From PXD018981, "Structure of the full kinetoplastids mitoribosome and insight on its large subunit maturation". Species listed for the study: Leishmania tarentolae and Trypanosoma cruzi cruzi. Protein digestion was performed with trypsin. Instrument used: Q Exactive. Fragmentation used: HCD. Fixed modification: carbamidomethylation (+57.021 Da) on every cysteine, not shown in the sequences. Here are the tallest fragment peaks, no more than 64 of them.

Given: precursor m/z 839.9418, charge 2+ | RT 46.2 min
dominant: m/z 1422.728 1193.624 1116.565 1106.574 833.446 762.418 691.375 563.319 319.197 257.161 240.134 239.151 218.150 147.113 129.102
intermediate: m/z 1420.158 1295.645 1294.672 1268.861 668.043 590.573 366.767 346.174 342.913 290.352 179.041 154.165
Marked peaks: {"y1": 147.113, "y2": 218.150, "y3": 319.197, "y5": 563.319, "y7": 691.375, "y8": 762.418, "y9": 833.446, "y12": 1106.574, "y13": 1193.624, "y14": 1294.672, "y15": 1422.728, "b2": 257.161, "b12": 1116.565, "y1-H2O": 129.102, "b2-H2O": 239.151, "b2-NH3": 240.134, "int PFT": 346.174}
Candidate: KQQTSTTAAAGAPFTAK
Confidence: 99%
Modified residues: none
Calculated monoisotopic mass: 1677.8686 Da
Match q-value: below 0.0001
Protein match: Dnaj-like protein (LtaPh_3011400, A0A640KMY6)
Location: 144-160
Protein's organism: Leishmania tarentolae